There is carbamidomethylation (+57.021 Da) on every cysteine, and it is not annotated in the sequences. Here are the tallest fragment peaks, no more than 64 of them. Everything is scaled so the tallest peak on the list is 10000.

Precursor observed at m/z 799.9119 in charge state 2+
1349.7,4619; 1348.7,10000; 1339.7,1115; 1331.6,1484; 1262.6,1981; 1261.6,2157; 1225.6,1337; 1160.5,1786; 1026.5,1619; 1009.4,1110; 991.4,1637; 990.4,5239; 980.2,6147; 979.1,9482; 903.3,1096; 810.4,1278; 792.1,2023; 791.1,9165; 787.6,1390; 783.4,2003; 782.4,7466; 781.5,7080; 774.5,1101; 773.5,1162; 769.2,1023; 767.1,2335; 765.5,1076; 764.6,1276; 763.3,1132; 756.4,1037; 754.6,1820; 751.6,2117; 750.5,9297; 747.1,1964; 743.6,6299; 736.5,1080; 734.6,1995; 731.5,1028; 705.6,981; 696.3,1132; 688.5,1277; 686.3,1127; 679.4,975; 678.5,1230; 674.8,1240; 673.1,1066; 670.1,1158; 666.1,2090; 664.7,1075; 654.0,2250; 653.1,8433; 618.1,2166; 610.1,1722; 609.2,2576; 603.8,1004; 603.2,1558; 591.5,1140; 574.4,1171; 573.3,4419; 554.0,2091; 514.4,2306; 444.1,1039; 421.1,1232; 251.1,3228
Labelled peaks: 573.3 y5+, 688.5 y6+, 903.3 y8+, 990.4 y9+, 1160.5 y11+, 1261.6 y12+, 1348.7 y13+, 674.8 y13++, 743.6 y14++, 251.1 b2+, 609.2 b6+, 696.3 b7+, 810.4 b8+, 1026.5 b10+, 1225.6 b12+, 1331.6 y13-NH3+, 1009.4 b10-NH3+, 791.1 precursor-H2O++, 574.4 y5+ 13C, 991.4 y9+ 13C, 1262.6 y12+ 13C, 1349.7 y13+ 13C
Rank 1: IHSTGISNTDAQLNK 0.99
Mods: none; Precursor error: +2.0 ppm; Intensity explained: 40%; Cleavages seen: 10 of 14; From protein: DNA-directed RNA polymerase subunit alpha (rpoA, Q8HUH2); Position in protein: 427-441; Taxon: Chlamydomonas reinhardtii; Neutral mass: 1597.809 Da

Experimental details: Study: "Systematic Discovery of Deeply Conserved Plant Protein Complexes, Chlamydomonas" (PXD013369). Species sampled: Chlamydomonas reinhardtii. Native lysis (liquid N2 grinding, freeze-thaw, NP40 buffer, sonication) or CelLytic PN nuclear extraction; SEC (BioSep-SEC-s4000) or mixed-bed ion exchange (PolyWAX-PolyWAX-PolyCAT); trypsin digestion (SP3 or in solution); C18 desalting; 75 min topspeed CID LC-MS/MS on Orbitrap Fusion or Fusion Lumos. Sample conditions: run type: fraction series; strain: UTEX 2337 (cell wall-less); material: whole cells; extract: nuclear extract (CelLytic PN kit); method: size exclusion fractionation (BioSep-SEC-s4000), Orbitrap Fusion; fraction: 14. The proteins were cleaved with trypsin. MS2 resolution: low (0.5 m/z tolerance).